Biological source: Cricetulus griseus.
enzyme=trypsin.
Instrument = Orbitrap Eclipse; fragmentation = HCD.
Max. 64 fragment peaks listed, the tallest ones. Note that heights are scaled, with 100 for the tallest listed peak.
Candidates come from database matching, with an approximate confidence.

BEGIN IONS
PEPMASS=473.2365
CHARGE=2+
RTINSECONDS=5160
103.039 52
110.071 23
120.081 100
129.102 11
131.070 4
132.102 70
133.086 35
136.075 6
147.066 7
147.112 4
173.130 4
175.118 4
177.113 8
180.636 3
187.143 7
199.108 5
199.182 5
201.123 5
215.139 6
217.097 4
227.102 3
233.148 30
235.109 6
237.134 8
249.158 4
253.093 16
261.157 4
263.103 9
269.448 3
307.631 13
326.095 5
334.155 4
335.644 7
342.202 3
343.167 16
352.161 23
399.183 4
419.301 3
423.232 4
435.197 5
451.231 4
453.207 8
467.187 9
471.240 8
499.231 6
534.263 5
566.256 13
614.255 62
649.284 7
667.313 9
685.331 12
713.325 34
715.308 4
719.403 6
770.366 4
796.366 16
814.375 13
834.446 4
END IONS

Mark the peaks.
132.10,y1+
233.15,y2+
263.10,b2+
499.23,b4+
614.26,b5+
307.63,b5++
713.33,b6+
814.38,b7+
215.14,y2-H2O+
796.37,b7-H2O+
235.11,a2+
685.33,a6+
173.13,VT-CO internal
201.12,VT internal
237.13,VH internal
253.09,HD internal
352.16,DVH internal
451.23,VHDV internal
453.21,HDVT internal
467.19,DVHD internal
110.07,H immonium
120.08,F immonium

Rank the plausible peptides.
FDVHDVTL (very likely)

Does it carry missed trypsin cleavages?
There are none.

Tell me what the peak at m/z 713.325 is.
mz=713.325; ion=b6+; description=the first 6 residues (FDVHDV), charge 1+

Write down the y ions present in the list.
y1 and y2.